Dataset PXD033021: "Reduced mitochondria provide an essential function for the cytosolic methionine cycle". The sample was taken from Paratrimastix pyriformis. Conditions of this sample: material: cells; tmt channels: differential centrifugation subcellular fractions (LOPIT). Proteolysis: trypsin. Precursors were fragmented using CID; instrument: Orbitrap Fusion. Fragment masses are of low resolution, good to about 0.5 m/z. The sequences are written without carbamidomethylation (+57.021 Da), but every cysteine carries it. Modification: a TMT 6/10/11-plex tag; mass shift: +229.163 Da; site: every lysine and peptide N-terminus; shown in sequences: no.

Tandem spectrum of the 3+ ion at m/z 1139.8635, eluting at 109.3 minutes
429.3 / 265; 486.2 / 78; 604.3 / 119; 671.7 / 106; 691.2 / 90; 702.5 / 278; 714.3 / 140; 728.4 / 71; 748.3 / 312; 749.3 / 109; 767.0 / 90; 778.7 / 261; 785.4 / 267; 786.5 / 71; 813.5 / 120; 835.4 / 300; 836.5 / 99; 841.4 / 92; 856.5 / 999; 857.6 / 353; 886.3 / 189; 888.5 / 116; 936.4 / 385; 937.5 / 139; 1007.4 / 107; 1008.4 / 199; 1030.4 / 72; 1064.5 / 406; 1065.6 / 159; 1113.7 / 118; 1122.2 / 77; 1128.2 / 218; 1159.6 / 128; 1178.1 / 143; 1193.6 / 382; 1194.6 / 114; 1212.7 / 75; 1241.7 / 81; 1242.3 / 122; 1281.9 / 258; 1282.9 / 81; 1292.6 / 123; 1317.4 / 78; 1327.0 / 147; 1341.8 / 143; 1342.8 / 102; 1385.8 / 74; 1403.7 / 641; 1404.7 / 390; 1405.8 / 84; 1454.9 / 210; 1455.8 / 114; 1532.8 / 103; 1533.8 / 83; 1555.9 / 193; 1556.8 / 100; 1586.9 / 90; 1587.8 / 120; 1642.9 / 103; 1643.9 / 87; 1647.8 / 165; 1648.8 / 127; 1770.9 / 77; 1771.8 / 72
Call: AQPGMAAPQMELTSGADEPIEGATSGSGDDAAR (confidence 0.99)
Mods: only the fixed ones | Molecular formula: C136[13C]4H226N39[15N]O55S2 | Theoretical neutral mass: 3416.5663 Da | Explained intensity: 83% | Protein match: Adaptor protein complex 1/2 (AP-1/2) (PAPYR_2423, A0ABQ8UQC8) | Neutral mass: 3416.569 Da | Residues whose order the peaks leave open: A1-Q2, P3-M5, P8-M10, G15-A16, P19-I20, G28-A31, A32-R33
Labelled peaks:
429.3 / 265 b2+; 486.2 / 78 ?; 604.3 / 119 y6+; 671.7 / 106 ?; 691.2 / 90 y7+; 702.5 / 278 y15++; 714.3 / 140 b5+; 728.4 / 71 ?; 748.3 / 312 y8+; 749.3 / 109 y8+ M+1; 767.0 / 90 y16++; 778.7 / 261 b13++; 785.4 / 267 b6+; 786.5 / 71 b6+ M+1; 813.5 / 120 ?; 835.4 / 300 y9+; 836.5 / 99 y9+ M+1; 841.4 / 92 ?; 856.5 / 999 b7+; 857.6 / 353 b7+ M+1; 886.3 / 189 b16++; 888.5 / 116 y19++; 936.4 / 385 y10+; 937.5 / 139 y10+ M+1; 1007.4 / 107 y11+; 1008.4 / 199 b18++; 1030.4 / 72 ?; 1064.5 / 406 y12+; 1065.6 / 159 y12+ M+1; 1113.7 / 118 ?; 1122.2 / 77 ?; 1128.2 / 218 ?; 1159.6 / 128 ?; 1178.1 / 143 ?; 1193.6 / 382 y13+; 1194.6 / 114 ?; 1212.7 / 75 b10+; 1241.7 / 81 b23++; 1242.3 / 122 ?; 1281.9 / 258 y26++; 1282.9 / 81 ?; 1292.6 / 123 ?; 1317.4 / 78 y27++; 1327.0 / 147 b25-H2O++; 1341.8 / 143 b11+; 1342.8 / 102 b11+ M+1; 1385.8 / 74 y15-H2O+; 1403.7 / 641 y15+; 1404.7 / 390 y15+ M+1; 1405.8 / 84 ?; 1454.9 / 210 b12+; 1455.8 / 114 b12+ M+1; 1532.8 / 103 y16+; 1533.8 / 83 y16+ M+1; 1555.9 / 193 b13+; 1556.8 / 100 b13+ M+1; 1586.9 / 90 b31++; 1587.8 / 120 ?; 1642.9 / 103 b14+; 1643.9 / 87 b14+ M+1; 1647.8 / 165 y17+; 1648.8 / 127 y17+ M+1; 1770.9 / 77 b16+; 1771.8 / 72 b16+ M+1